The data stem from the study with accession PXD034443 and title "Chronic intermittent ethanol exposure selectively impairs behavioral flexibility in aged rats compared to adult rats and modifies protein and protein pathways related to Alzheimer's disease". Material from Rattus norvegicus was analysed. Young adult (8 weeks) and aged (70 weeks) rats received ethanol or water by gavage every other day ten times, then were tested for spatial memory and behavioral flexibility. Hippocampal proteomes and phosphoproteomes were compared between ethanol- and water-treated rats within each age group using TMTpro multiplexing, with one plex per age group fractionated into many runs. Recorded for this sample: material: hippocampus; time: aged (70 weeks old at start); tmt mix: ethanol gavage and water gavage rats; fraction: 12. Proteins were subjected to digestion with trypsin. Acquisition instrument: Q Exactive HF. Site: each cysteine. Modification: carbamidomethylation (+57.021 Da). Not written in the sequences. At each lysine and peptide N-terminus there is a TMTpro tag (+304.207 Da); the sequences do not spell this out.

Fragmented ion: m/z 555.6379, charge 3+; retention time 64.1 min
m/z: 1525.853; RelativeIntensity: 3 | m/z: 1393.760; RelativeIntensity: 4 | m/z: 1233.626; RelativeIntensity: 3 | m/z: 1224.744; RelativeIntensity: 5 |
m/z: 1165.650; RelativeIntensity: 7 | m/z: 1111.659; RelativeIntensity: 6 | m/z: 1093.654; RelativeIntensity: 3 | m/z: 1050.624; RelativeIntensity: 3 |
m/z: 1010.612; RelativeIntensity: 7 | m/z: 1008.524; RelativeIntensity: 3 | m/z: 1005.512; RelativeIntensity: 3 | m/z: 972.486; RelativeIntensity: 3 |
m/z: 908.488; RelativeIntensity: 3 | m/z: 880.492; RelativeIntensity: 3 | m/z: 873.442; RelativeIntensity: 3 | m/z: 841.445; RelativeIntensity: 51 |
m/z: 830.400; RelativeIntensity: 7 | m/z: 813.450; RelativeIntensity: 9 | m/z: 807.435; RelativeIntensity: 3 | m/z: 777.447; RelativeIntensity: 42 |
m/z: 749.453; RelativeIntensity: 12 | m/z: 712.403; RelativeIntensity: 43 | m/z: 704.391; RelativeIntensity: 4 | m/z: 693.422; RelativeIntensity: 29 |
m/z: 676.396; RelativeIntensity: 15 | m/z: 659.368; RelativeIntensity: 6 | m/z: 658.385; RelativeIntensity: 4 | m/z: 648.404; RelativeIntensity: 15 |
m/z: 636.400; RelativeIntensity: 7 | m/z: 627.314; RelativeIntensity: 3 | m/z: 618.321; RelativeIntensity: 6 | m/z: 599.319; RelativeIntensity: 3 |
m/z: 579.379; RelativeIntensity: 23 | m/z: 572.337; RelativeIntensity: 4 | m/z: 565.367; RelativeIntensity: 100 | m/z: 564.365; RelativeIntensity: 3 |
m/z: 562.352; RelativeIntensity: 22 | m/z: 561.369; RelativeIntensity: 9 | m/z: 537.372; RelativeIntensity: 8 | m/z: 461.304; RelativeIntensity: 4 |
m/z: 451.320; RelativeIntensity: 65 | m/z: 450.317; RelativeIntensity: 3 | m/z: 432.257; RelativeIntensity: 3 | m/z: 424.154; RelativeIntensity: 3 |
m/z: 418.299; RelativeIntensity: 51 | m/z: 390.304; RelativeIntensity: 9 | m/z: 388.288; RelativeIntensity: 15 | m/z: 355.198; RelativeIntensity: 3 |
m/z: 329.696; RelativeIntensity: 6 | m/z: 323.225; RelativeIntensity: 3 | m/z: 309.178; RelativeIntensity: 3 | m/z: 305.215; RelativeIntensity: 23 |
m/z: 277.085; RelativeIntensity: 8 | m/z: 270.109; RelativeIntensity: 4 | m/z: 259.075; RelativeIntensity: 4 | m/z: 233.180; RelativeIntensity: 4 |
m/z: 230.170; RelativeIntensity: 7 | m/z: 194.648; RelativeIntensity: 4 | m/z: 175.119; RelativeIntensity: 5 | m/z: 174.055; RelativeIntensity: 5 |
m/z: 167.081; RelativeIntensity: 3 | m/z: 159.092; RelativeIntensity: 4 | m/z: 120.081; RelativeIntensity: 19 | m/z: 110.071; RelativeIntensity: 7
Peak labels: y1 +K 451.32, y2 +Q 579.38, y3 +N 693.42, b1 +L 418.30, b2 +F 565.37, b3 +M[Oxidation] 712.40, b4 +E 841.45, b5 +M 972.49, y2-H2O 561.37, y2-NH3 562.35, y3-NH3 676.40, y4-NH3 807.44, b3-CH4SO 648.40, b4-CH4SO 777.45, b5-CH4SO 908.49, a1 390.30, a2 537.37, a4 813.45, internal M[Oxidation]E-H2O 259.08, internal M[Oxidation]E 277.09, internal FM[Oxidation]E 424.15, imm F 120.08, tag ion 305.22
Top hit: LFM[Oxidation]EMNQK
Est. probability: 99%
Calculated mass: 1663.8923 Da; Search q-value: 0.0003; Observed mass: 1663.892 Da